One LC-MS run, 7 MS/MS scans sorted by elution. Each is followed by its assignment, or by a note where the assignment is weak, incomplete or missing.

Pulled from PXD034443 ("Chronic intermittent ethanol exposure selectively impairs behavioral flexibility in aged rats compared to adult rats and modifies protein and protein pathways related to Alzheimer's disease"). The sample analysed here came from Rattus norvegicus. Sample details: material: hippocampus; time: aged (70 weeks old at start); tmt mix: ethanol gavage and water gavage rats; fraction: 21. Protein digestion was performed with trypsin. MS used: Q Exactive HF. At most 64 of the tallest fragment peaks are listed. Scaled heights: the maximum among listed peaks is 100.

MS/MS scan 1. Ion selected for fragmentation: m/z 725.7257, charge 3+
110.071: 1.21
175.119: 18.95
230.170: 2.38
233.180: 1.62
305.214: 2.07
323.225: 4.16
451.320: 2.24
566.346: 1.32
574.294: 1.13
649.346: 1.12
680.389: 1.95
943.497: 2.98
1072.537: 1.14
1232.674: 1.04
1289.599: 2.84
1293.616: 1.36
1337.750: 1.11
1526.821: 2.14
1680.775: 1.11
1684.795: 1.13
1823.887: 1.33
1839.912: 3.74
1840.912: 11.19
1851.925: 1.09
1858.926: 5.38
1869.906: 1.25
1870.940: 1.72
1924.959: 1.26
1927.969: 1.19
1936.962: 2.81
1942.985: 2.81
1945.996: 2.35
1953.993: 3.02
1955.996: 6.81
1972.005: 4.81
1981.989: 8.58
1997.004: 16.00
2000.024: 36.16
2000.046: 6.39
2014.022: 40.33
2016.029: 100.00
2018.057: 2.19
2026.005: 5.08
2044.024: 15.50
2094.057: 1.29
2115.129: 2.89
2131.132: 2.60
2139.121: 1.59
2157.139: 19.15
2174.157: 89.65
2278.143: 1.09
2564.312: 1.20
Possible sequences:
1. [+304.2071]-TNEK[+304.2071]EQLQGLNDR + a sodium ion in place of a proton (+21.982 Da) (site open)	possible, 40%
Ion assignments:
110.071: 1.21 = n/a
175.119: 18.95 = y1
230.170: 2.38 = n/a
233.180: 1.62 = n/a
305.214: 2.07 = cleaved tag
323.225: 4.16 = n/a
451.320: 2.24 = n/a
566.346: 1.32 = n/a
574.294: 1.13 = y5
649.346: 1.12 = n/a
680.389: 1.95 = n/a
943.497: 2.98 = y8
1072.537: 1.14 = y9
1232.674: 1.04 = b5
1289.599: 2.84 = n/a
1293.616: 1.36 = n/a
1337.750: 1.11 = n/a
1526.821: 2.14 = n/a
1680.775: 1.11 = n/a
1684.795: 1.13 = n/a
1823.887: 1.33 = n/a
1839.912: 3.74 = n/a
1840.912: 11.19 = n/a
1851.925: 1.09 = n/a
1858.926: 5.38 = n/a
1869.906: 1.25 = n/a
1870.940: 1.72 = n/a
1924.959: 1.26 = n/a
1927.969: 1.19 = n/a
1936.962: 2.81 = n/a
1942.985: 2.81 = n/a
1945.996: 2.35 = n/a
1953.993: 3.02 = n/a
1955.996: 6.81 = n/a
1972.005: 4.81 = n/a
1981.989: 8.58 = n/a
1997.004: 16.00 = n/a
2000.024: 36.16 = n/a
2000.046: 6.39 = n/a
2014.022: 40.33 = n/a
2016.029: 100.00 = n/a
2018.057: 2.19 = n/a
2026.005: 5.08 = n/a
2044.024: 15.50 = n/a
2094.057: 1.29 = n/a
2115.129: 2.89 = n/a
2131.132: 2.60 = n/a
2139.121: 1.59 = n/a
2157.139: 19.15 = n/a
2174.157: 89.65 = n/a
2278.143: 1.09 = n/a
2564.312: 1.20 = n/a

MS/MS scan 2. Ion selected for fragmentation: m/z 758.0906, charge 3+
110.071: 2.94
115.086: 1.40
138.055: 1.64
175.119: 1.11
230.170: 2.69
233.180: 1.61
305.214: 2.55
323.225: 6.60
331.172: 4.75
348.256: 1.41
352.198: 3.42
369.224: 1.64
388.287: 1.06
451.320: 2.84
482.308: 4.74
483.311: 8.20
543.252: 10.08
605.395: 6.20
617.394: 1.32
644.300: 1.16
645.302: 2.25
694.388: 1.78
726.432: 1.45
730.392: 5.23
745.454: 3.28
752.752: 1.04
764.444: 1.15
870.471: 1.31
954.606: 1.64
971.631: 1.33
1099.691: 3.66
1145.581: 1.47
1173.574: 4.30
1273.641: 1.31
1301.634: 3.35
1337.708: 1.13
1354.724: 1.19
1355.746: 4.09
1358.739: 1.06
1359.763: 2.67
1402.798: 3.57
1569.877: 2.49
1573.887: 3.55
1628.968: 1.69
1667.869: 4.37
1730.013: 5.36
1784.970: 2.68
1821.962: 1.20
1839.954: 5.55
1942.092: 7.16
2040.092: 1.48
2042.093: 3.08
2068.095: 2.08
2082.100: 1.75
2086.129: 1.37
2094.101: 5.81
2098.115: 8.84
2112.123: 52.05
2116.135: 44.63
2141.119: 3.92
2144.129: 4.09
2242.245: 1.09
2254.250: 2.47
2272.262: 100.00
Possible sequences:
1. SSRPDTLLSSEQPLRPGK[+304.2071]	probable, 90%
Ion assignments:
110.071: 2.94 = n/a
115.086: 1.40 = n/a
138.055: 1.64 = n/a
175.119: 1.11 = n/a
230.170: 2.69 = n/a
233.180: 1.61 = n/a
305.214: 2.55 = cleaved tag
323.225: 6.60 = n/a
331.172: 4.75 = b3
348.256: 1.41 = n/a
352.198: 3.42 = n/a
369.224: 1.64 = n/a
388.287: 1.06 = n/a
451.320: 2.84 = y1
482.308: 4.74 = n/a
483.311: 8.20 = n/a
543.252: 10.08 = b5
605.395: 6.20 = y3
617.394: 1.32 = n/a
644.300: 1.16 = b6
645.302: 2.25 = n/a
694.388: 1.78 = n/a
726.432: 1.45 = n/a
730.392: 5.23 = n/a
745.454: 3.28 = n/a
752.752: 1.04 = n/a
764.444: 1.15 = n/a
870.471: 1.31 = b8
954.606: 1.64 = y6-NH3
971.631: 1.33 = y6
1099.691: 3.66 = y7
1145.581: 1.47 = a11
1173.574: 4.30 = b11
1273.641: 1.31 = a12
1301.634: 3.35 = b12
1337.708: 1.13 = n/a
1354.724: 1.19 = n/a
1355.746: 4.09 = n/a
1358.739: 1.06 = n/a
1359.763: 2.67 = n/a
1402.798: 3.57 = y10
1569.877: 2.49 = n/a
1573.887: 3.55 = n/a
1628.968: 1.69 = y12
1667.869: 4.37 = b15
1730.013: 5.36 = y13
1784.970: 2.68 = n/a
1821.962: 1.20 = n/a
1839.954: 5.55 = n/a
1942.092: 7.16 = y15
2040.092: 1.48 = n/a
2042.093: 3.08 = n/a
2068.095: 2.08 = n/a
2082.100: 1.75 = n/a
2086.129: 1.37 = n/a
2094.101: 5.81 = n/a
2098.115: 8.84 = n/a
2112.123: 52.05 = n/a
2116.135: 44.63 = n/a
2141.119: 3.92 = n/a
2144.129: 4.09 = n/a
2242.245: 1.09 = n/a
2254.250: 2.47 = n/a
2272.262: 100.00 = p

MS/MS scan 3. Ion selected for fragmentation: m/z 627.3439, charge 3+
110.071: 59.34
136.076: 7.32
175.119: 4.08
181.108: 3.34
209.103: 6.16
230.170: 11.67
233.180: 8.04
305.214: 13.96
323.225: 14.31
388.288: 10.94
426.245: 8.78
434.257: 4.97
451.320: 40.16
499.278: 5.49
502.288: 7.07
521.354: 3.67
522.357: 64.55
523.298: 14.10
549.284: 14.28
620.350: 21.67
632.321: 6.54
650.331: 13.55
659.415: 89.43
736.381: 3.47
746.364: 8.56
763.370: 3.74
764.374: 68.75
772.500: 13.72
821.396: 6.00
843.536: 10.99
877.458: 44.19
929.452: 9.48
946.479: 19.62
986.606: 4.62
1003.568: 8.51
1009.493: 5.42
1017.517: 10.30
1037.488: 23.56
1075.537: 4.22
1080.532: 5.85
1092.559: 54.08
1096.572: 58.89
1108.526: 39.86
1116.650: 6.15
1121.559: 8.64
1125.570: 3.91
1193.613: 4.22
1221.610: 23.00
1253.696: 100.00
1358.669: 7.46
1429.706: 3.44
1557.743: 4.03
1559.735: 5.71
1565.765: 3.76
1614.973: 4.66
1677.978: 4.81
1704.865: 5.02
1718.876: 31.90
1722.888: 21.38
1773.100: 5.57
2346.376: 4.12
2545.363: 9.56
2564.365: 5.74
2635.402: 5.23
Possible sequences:
1. [+304.2071]-EDTNLC[+57.0215]AIHAK[+304.2071]	confident, 99%
Ion assignments:
110.071: 59.34 = imm(H)
136.076: 7.32 = n/a
175.119: 4.08 = n/a
181.108: 3.34 = int HA-CO
209.103: 6.16 = int HA
230.170: 11.67 = n/a
233.180: 8.04 = n/a
305.214: 13.96 = cleaved tag
323.225: 14.31 = n/a
388.288: 10.94 = n/a
426.245: 8.78 = n/a
434.257: 4.97 = b1
451.320: 40.16 = y1
499.278: 5.49 = n/a
502.288: 7.07 = y6²⁺
521.354: 3.67 = n/a
522.357: 64.55 = y2
523.298: 14.10 = n/a
549.284: 14.28 = b2
620.350: 21.67 = n/a
632.321: 6.54 = b3-H2O
650.331: 13.55 = b3
659.415: 89.43 = y3
736.381: 3.47 = a4
746.364: 8.56 = b4-H2O
763.370: 3.74 = n/a
764.374: 68.75 = b4
772.500: 13.72 = y4
821.396: 6.00 = n/a
843.536: 10.99 = y5
877.458: 44.19 = b5
929.452: 9.48 = n/a
946.479: 19.62 = n/a
986.606: 4.62 = n/a
1003.568: 8.51 = y6
1009.493: 5.42 = a6
1017.517: 10.30 = n/a
1037.488: 23.56 = b6
1075.537: 4.22 = n/a
1080.532: 5.85 = a7
1092.559: 54.08 = n/a
1096.572: 58.89 = n/a
1108.526: 39.86 = b7
1116.650: 6.15 = y7
1121.559: 8.64 = n/a
1125.570: 3.91 = n/a
1193.613: 4.22 = a8
1221.610: 23.00 = b8
1253.696: 100.00 = n/a
1358.669: 7.46 = b9
1429.706: 3.44 = b10
1557.743: 4.03 = n/a
1559.735: 5.71 = n/a
1565.765: 3.76 = n/a
1614.973: 4.66 = n/a
1677.978: 4.81 = n/a
1704.865: 5.02 = n/a
1718.876: 31.90 = n/a
1722.888: 21.38 = n/a
1773.100: 5.57 = n/a
2346.376: 4.12 = n/a
2545.363: 9.56 = n/a
2564.365: 5.74 = n/a
2635.402: 5.23 = n/a

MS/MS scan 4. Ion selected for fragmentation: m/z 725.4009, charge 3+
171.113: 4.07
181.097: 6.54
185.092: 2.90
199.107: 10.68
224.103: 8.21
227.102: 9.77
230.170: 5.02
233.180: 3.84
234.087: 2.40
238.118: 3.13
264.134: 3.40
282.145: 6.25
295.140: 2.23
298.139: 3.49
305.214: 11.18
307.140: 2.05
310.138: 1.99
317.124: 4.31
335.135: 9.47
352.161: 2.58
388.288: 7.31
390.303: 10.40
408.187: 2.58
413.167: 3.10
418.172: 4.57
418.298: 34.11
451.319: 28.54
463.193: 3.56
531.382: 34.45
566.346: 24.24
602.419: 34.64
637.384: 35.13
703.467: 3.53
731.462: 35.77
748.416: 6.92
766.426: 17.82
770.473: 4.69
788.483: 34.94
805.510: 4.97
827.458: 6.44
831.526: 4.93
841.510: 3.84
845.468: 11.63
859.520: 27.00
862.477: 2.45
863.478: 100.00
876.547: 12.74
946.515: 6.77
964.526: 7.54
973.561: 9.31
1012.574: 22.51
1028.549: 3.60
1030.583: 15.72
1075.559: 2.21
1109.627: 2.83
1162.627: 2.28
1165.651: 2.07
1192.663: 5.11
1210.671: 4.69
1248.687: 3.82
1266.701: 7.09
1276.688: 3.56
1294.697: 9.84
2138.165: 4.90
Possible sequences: no peptide assigned

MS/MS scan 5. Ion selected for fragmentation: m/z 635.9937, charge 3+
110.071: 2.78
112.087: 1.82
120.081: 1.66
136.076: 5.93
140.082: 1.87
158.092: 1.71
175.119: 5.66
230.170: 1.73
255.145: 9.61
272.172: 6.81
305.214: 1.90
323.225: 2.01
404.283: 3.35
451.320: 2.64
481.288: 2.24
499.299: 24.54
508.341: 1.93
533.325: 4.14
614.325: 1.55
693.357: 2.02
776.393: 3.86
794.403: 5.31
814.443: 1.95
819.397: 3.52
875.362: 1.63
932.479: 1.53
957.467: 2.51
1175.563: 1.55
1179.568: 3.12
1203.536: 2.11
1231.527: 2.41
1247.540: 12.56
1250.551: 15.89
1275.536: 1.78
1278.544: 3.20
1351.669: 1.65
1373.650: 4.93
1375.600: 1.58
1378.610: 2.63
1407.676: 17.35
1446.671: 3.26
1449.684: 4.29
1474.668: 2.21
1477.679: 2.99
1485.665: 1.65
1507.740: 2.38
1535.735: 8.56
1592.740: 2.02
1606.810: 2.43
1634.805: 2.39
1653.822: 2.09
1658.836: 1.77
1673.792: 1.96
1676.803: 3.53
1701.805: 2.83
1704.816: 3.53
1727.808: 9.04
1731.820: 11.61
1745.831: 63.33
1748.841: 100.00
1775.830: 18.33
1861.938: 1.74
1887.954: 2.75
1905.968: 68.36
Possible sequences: no peptide assigned

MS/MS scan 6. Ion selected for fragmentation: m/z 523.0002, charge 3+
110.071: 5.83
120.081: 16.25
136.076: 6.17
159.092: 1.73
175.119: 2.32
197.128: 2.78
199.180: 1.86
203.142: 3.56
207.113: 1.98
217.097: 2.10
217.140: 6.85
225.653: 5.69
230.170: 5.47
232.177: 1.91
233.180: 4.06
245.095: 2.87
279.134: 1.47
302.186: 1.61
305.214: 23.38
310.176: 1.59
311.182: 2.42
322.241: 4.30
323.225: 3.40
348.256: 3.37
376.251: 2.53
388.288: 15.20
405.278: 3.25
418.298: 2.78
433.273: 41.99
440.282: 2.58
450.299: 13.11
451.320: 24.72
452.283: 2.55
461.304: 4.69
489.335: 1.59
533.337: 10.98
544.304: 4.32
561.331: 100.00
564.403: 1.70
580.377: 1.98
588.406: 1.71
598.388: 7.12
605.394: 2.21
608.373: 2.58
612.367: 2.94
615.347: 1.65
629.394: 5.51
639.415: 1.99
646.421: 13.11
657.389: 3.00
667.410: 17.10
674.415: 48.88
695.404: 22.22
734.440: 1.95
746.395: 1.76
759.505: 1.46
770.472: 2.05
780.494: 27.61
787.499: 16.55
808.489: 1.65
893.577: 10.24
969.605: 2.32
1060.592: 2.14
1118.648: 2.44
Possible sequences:
1. [+304.2071]-QQILLS[-18.0106]FK[+304.2071]	probable, 90%
Ion assignments:
110.071: 5.83 = n/a
120.081: 16.25 = imm(F)
136.076: 6.17 = n/a
159.092: 1.73 = n/a
175.119: 2.32 = n/a
197.128: 2.78 = n/a
199.180: 1.86 = n/a
203.142: 3.56 = n/a
207.113: 1.98 = n/a
217.097: 2.10 = int S[-18.0106]F
217.140: 6.85 = n/a
225.653: 5.69 = n/a
230.170: 5.47 = n/a
232.177: 1.91 = n/a
233.180: 4.06 = n/a
245.095: 2.87 = n/a
279.134: 1.47 = n/a
302.186: 1.61 = n/a
305.214: 23.38 = cleaved tag
310.176: 1.59 = n/a
311.182: 2.42 = n/a
322.241: 4.30 = n/a
323.225: 3.40 = n/a
348.256: 3.37 = n/a
376.251: 2.53 = n/a
388.288: 15.20 = n/a
405.278: 3.25 = a1
418.298: 2.78 = n/a
433.273: 41.99 = b1
440.282: 2.58 = n/a
450.299: 13.11 = n/a
451.320: 24.72 = y1
452.283: 2.55 = n/a
461.304: 4.69 = n/a
489.335: 1.59 = n/a
533.337: 10.98 = a2
544.304: 4.32 = b2-NH3
561.331: 100.00 = b2
564.403: 1.70 = n/a
580.377: 1.98 = y2-H2O
588.406: 1.71 = n/a
598.388: 7.12 = y2
605.394: 2.21 = n/a
608.373: 2.58 = n/a
612.367: 2.94 = n/a
615.347: 1.65 = n/a
629.394: 5.51 = n/a
639.415: 1.99 = n/a
646.421: 13.11 = a3
657.389: 3.00 = b3-NH3
667.410: 17.10 = y3
674.415: 48.88 = b3
695.404: 22.22 = n/a
734.440: 1.95 = n/a
746.395: 1.76 = n/a
759.505: 1.46 = a4
770.472: 2.05 = b4-NH3
780.494: 27.61 = y4
787.499: 16.55 = b4
808.489: 1.65 = n/a
893.577: 10.24 = y5
969.605: 2.32 = b6
1060.592: 2.14 = n/a
1118.648: 2.44 = n/a

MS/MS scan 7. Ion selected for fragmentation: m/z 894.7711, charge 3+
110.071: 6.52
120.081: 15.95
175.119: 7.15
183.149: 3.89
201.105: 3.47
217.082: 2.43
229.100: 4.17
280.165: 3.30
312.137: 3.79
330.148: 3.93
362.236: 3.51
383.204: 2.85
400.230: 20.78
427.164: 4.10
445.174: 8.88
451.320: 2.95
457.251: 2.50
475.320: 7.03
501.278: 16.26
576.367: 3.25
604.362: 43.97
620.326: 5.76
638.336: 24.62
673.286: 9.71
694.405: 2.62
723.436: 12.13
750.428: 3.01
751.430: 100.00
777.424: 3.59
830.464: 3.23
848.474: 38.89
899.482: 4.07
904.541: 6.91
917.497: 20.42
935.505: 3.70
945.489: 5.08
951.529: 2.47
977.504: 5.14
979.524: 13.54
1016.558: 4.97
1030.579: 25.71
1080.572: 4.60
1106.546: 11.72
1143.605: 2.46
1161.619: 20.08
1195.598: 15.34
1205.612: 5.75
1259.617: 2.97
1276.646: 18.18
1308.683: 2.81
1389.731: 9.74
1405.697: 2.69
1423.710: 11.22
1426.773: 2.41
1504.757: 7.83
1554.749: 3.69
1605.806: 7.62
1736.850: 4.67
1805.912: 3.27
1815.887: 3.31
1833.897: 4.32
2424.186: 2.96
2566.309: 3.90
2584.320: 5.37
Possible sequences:
1. [+304.2071]-GLEFPMTDLDMLS[+79.9663]PIHTPQR	likely, 65%
Ion assignments:
110.071: 6.52 = imm(H)
120.081: 15.95 = imm(F)
175.119: 7.15 = y1
183.149: 3.89 = n/a
201.105: 3.47 = int PM-CO
217.082: 2.43 = int TD
229.100: 4.17 = int PM
280.165: 3.30 = n/a
312.137: 3.79 = int PMT-H2O
330.148: 3.93 = int PMT
362.236: 3.51 = b1
383.204: 2.85 = y3-NH3
400.230: 20.78 = y3
427.164: 4.10 = n/a
445.174: 8.88 = int PMTD
451.320: 2.95 = n/a
457.251: 2.50 = n/a
475.320: 7.03 = b2
501.278: 16.26 = y4
576.367: 3.25 = a3
604.362: 43.97 = b3
620.326: 5.76 = y5-H2O
638.336: 24.62 = y5
673.286: 9.71 = int PMTDLD
694.405: 2.62 = n/a
723.436: 12.13 = a4
750.428: 3.01 = n/a
751.430: 100.00 = b4
777.424: 3.59 = n/a
830.464: 3.23 = n/a
848.474: 38.89 = n/a
899.482: 4.07 = n/a
904.541: 6.91 = n/a
917.497: 20.42 = y8-H3PO4
935.505: 3.70 = n/a
945.489: 5.08 = n/a
951.529: 2.47 = a6
977.504: 5.14 = n/a
979.524: 13.54 = b6
1016.558: 4.97 = n/a
1030.579: 25.71 = y9-H3PO4
1080.572: 4.60 = b7
1106.546: 11.72 = n/a
1143.605: 2.46 = n/a
1161.619: 20.08 = y10-H3PO4
1195.598: 15.34 = b8
1205.612: 5.75 = b19-H3PO4²⁺
1259.617: 2.97 = n/a
1276.646: 18.18 = y11-H3PO4
1308.683: 2.81 = b9
1389.731: 9.74 = y12-H3PO4
1405.697: 2.69 = b10-H2O
1423.710: 11.22 = b10
1426.773: 2.41 = n/a
1504.757: 7.83 = y13-H3PO4
1554.749: 3.69 = b11
1605.806: 7.62 = y14-H3PO4
1736.850: 4.67 = b13-H3PO4
1805.912: 3.27 = n/a
1815.887: 3.31 = n/a
1833.897: 4.32 = b14-H3PO4
2424.186: 2.96 = n/a
2566.309: 3.90 = n/a
2584.320: 5.37 = n/a